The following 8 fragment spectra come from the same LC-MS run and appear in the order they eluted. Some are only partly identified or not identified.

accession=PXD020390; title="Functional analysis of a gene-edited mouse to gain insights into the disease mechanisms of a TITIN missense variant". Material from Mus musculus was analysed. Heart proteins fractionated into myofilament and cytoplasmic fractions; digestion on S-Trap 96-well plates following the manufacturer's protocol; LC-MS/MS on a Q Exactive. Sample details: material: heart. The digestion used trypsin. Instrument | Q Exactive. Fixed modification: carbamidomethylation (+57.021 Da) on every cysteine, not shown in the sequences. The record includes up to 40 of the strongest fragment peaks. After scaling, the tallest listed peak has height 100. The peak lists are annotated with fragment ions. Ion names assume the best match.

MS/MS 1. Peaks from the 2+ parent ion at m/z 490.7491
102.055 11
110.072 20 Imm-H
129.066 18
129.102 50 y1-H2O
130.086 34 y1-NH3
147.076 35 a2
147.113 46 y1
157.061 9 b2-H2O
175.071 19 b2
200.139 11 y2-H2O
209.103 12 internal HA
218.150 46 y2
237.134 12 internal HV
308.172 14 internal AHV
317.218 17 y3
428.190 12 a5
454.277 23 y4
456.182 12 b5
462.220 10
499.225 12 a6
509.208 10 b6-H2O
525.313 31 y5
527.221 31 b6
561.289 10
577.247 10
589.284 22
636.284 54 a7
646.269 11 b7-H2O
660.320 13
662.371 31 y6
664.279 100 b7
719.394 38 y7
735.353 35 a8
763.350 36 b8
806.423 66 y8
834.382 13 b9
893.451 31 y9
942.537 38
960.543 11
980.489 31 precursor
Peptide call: SSSGHAHVAK - 0.99
Modifications: none
Chemical formula: C40H65N15O14
Intensity explained: 86%
Cleavages seen: 9 of 9
Protein's organism: Mus musculus
Precursor neutral mass: 979.484 Da

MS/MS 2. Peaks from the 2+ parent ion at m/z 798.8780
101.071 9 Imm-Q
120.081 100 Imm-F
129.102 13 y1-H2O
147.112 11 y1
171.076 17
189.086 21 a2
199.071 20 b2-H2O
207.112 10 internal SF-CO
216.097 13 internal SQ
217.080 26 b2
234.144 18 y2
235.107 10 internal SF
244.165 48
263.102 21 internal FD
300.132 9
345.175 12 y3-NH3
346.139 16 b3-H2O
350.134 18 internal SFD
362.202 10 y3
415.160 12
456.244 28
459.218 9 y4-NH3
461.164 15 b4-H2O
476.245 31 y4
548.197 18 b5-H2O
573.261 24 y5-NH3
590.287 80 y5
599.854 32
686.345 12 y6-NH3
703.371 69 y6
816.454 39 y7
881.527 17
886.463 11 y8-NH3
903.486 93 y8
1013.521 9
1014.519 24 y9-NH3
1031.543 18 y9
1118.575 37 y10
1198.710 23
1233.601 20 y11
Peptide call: ESFDSQSLINNQSK - 0.99
Modifications: none
Chemical formula: C66H105N19O27
Intensity explained: 81%
Cleavages seen: 12 of 13
Protein's organism: Mus musculus
Precursor neutral mass: 1595.741 Da

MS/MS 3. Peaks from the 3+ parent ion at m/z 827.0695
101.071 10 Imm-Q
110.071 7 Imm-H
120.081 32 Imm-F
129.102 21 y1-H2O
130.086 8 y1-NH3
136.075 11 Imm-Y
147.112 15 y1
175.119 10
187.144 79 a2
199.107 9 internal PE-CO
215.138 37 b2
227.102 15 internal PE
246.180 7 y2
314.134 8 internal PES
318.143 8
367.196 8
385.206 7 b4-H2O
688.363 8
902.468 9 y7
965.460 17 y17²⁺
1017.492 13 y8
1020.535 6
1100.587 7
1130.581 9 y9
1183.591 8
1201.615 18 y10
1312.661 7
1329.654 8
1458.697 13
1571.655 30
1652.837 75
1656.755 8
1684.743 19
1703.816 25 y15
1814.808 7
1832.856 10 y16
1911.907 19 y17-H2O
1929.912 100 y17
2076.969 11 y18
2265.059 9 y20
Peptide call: TLTSFPESSAEQALDHEYNLVK - 0.99
Modifications: none
Chemical formula: C109H167N27O39
Intensity explained: 69%
Cleavages seen: 11 of 21
Protein's organism: Mus musculus
Precursor neutral mass: 2478.187 Da

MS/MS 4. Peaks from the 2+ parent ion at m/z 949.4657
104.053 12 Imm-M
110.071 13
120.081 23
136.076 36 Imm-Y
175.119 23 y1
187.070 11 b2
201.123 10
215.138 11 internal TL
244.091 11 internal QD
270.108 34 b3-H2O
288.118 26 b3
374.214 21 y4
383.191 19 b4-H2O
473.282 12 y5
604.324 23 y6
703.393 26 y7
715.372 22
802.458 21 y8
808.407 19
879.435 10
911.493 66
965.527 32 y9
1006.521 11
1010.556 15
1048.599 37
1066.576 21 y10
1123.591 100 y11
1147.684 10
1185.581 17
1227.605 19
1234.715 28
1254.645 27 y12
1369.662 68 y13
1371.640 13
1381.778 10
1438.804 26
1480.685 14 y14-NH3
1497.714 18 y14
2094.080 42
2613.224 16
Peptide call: DATLQDMGTYVVMVGAAR - 0.99
Modifications: none
Chemical formula: C80H132N22O27S2
Intensity explained: 58%
Cleavages seen: 14 of 17
Protein's organism: Mus musculus
Precursor neutral mass: 1896.917 Da

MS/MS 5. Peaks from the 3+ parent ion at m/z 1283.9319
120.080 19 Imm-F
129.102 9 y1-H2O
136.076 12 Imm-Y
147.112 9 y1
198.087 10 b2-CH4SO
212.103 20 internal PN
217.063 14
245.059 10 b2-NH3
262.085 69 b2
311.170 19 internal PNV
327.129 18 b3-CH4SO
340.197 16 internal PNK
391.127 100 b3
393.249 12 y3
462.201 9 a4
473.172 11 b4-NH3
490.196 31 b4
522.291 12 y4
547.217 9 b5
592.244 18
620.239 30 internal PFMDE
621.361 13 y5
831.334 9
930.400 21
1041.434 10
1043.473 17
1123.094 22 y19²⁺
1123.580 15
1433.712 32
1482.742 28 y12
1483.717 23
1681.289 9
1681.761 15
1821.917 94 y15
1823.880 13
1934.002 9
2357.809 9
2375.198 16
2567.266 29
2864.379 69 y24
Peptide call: M(ox)NEVGFYEPFMDEPNVIPNKPYTEEELVEFVK - 0.90
Modifications: oxidation on M1
Chemical formula: C176H257N37O56S2
Intensity explained: 71%
Cleavages seen: 12 of 31
Protein's organism: Mus musculus
Precursor neutral mass: 3848.774 Da

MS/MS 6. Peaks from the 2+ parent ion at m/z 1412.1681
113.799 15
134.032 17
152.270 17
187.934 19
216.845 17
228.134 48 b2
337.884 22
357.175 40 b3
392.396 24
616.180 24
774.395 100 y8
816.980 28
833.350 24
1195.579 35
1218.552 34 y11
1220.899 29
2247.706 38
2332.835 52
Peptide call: NLEVTETFDGEVSLAWEEPLTDGGSK - 0.60
Precursor neutral mass: 2822.322 Da

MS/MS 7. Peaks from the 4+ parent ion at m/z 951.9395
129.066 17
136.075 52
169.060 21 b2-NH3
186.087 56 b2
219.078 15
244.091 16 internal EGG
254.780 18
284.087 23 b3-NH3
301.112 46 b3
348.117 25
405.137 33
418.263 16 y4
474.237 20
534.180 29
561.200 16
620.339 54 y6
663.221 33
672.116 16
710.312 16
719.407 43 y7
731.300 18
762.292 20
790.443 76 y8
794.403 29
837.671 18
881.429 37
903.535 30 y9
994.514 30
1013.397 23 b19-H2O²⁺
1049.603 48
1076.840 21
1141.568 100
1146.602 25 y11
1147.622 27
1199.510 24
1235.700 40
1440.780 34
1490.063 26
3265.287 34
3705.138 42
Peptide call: GQDMETEGGGDSWDAHQNKLEEMINELAVAMTAVK - 0.90
Modifications: none
Chemical formula: C158H250N44O59S3
Intensity explained: 34%
Cleavages seen: 8 of 34
Protein's organism: Mus musculus
Precursor neutral mass: 3803.729 Da

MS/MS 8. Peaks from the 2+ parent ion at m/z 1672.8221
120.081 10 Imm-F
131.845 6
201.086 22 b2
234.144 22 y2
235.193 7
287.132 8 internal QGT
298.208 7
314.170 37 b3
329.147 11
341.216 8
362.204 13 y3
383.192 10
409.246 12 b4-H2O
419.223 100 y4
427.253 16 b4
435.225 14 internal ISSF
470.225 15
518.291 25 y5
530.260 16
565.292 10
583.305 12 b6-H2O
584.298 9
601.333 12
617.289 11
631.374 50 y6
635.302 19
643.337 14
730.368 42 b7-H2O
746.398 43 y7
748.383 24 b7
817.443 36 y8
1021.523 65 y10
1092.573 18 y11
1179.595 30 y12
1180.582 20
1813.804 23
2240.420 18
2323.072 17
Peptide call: EALISSFLQGTSQAVSAQMSESAGFADLVGQSK - 0.90
Modifications: none
Chemical formula: C143H230N38O52S
Intensity explained: 72%
Cleavages seen: 14 of 32
Protein's organism: Mus musculus
Precursor neutral mass: 3343.630 Da